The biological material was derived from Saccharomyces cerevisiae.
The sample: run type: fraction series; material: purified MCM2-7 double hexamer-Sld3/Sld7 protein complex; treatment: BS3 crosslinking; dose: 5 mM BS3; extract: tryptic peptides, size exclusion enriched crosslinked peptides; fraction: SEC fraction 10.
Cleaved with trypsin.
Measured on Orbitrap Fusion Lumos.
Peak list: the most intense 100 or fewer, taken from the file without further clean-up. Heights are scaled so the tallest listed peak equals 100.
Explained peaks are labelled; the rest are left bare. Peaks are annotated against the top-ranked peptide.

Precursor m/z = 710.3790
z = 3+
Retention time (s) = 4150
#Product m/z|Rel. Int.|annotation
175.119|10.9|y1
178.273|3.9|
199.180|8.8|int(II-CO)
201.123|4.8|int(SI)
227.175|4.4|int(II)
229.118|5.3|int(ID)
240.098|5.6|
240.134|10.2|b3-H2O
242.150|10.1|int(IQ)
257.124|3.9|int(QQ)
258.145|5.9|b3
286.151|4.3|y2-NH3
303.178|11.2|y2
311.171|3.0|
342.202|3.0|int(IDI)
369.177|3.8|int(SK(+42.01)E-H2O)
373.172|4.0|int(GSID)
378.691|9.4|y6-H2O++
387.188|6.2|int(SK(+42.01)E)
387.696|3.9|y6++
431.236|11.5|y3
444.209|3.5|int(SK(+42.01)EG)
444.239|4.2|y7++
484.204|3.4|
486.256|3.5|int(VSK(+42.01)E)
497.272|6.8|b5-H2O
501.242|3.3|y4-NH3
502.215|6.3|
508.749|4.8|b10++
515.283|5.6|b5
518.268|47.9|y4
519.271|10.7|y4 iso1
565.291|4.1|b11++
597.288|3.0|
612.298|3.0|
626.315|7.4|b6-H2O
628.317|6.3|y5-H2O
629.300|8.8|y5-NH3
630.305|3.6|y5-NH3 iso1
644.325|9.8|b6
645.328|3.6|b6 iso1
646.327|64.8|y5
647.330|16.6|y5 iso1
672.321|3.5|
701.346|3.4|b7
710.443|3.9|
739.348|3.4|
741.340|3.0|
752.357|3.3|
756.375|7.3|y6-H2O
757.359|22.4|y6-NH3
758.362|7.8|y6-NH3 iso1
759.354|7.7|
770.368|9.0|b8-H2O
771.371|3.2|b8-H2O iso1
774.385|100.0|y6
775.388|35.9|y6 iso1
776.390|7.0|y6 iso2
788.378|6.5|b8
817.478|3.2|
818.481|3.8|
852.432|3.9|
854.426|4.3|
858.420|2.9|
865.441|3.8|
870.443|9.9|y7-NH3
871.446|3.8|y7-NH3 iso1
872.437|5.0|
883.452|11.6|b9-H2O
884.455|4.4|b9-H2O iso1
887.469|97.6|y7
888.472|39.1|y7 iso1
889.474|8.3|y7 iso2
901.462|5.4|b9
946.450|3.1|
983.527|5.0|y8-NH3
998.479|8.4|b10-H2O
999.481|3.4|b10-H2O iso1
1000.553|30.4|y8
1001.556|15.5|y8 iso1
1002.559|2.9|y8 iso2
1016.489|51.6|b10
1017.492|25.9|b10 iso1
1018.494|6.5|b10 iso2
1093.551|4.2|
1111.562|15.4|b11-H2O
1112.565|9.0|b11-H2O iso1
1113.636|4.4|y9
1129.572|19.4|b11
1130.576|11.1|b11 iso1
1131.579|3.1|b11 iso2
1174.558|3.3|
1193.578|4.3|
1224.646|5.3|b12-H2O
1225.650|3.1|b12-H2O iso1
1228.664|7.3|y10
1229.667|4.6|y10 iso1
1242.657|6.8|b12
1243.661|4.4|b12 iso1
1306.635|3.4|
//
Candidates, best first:
* ASVSK(+42.01)EGSIDIIIQQSQQR (prob. 0.85)
Modifications: acetylation on K5
Chemical formula: C89H153N27O33
Backbone bonds with an ion: 15 of 18
From protein: Mitochondrial morphogenesis protein SLD7 (SLD7, Q08457)
Residues: 145-163
Organism: Saccharomyces cerevisiae
Order taken from the database: A1-V3, S4-K5